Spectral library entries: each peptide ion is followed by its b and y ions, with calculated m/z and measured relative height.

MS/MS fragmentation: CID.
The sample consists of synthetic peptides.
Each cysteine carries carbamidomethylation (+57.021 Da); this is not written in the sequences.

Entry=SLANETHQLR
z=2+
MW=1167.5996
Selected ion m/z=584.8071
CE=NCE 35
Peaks
175.119 5 y1, 201.123 10 b2, 272.160 4 b3, 288.203 12 y2, 327.688 1 y5²⁺
377.180 1 b7²⁺, 386.203 4 b4, 392.209 2 y6²⁺, 416.262 24 y3, 441.209 1 b8²⁺
449.230 14 y7²⁺, 484.749 100 y8²⁺, 497.751 4 b9²⁺, 515.246 9 b5, 541.291 8 y9²⁺
553.320 40 y4, 616.294 3 b6, 654.368 44 y5, 753.353 14 b7, 783.411 20 y6
881.411 10 b8, 897.454 18 y7, 968.491 24 y8, 994.495 12 b9
$$$$

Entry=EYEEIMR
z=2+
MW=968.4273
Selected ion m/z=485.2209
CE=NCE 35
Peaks
175.119 25 y1, 293.113 4 b2, 306.159 100 y2, 339.168 12 y5²⁺, 419.243 66 y3
422.156 3 b3, 548.286 30 y4, 551.198 12 b4, 664.282 2 b5, 677.329 15 y5
795.323 7 b6, 840.392 2 y6
$$$$

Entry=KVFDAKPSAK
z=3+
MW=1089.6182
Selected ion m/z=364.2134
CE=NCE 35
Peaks
147.113 2 y1, 188.123 1 b3²⁺, 201.621 4 y4²⁺, 218.150 1 y2, 228.171 1 b2
265.668 1 y5²⁺, 281.155 1 b5²⁺, 301.187 100 y6²⁺, 305.182 1 y3, 345.203 2 b6²⁺
358.701 28 y7²⁺, 375.239 1 b3, 393.729 1 b7²⁺, 402.235 30 y4, 432.235 11 y8²⁺
437.245 2 b8²⁺, 481.769 15 y9²⁺, 490.266 36 b4, 530.330 1 y5, 561.303 3 b5
601.367 1 y6, 689.398 1 b6, 716.394 1 y7
$$$$

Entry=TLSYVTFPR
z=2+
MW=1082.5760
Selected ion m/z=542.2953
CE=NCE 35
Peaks
175.119 1 y1, 215.139 20 b2, 272.172 9 y2, 302.171 5 b3, 310.182 1 y5²⁺
391.713 1 y6²⁺, 419.240 25 y3, 435.229 5 y7²⁺, 465.234 4 b4, 491.771 1 y8²⁺
520.288 34 y4, 564.303 10 b5, 619.356 24 y5, 665.350 9 b6, 782.420 15 y6
812.419 3 b7, 869.452 100 y7, 909.472 1 b8, 982.536 1 y8
$$$$